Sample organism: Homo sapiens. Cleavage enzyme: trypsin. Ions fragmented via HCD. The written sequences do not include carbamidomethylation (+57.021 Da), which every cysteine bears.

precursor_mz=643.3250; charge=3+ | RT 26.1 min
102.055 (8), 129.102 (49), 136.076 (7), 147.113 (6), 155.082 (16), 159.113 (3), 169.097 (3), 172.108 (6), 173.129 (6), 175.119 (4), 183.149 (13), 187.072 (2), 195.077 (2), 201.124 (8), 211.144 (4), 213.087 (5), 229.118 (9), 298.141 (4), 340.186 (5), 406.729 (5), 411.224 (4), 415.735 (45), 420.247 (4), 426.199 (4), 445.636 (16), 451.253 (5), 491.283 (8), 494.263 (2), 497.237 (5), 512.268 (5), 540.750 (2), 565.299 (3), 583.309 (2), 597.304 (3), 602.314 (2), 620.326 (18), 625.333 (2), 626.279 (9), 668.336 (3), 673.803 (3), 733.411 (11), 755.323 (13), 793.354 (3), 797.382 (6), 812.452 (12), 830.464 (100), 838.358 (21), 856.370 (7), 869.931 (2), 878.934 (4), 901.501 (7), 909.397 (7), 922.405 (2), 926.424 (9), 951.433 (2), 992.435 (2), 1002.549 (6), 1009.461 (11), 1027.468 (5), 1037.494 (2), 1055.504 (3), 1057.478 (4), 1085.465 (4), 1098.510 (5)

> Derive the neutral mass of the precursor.
1926.953 Da, where the mass equals 3 times (m/z − 1.00728).

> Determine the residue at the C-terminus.
Lysine, written K.

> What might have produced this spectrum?
[+43.0058]-KPAEQAEETAPIEATATK - 99%

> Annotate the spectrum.
830.464: y8; 129.102: y1-H2O; 415.735: y8 2+; 620.326: y6; 183.149: internal PI-CO; 812.452: y8-H2O; 733.411: y7; 1009.461: b9-H2O; 926.424: b8; 626.279: internal PAEQAE; 491.283: y5; 102.055: imm(E); 901.501: y9; 909.397: b8-NH3; 147.113: y1; 1002.549: y10; 172.108: b1; 797.382: b7; 497.237: internal PAEQA; 340.186: internal PIE; 1098.510: b10; 451.253: y9 2+; 406.729: y8-H2O 2+; 1027.468: b9; 211.144: internal PI; 878.934: y17 2+; 298.141: internal PAE; 420.247: y4; 411.224: internal APIE; 426.199: internal PAEQ; 668.336: b6; 169.097: internal PA; 597.304: b5; 602.314: y6-H2O; 583.309: internal PIEATA; 869.931: y17-H2O 2+; 540.750: b10-H2O 2+

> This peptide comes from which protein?
Mitochondrial intermembrane space import and assembly protein 40 (CHCHD4, Q8N4Q1), residues 119 to 136.

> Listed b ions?
b1, b5, b6, b7, b8, b9 and b10.

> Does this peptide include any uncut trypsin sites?
Missed cleavages: none.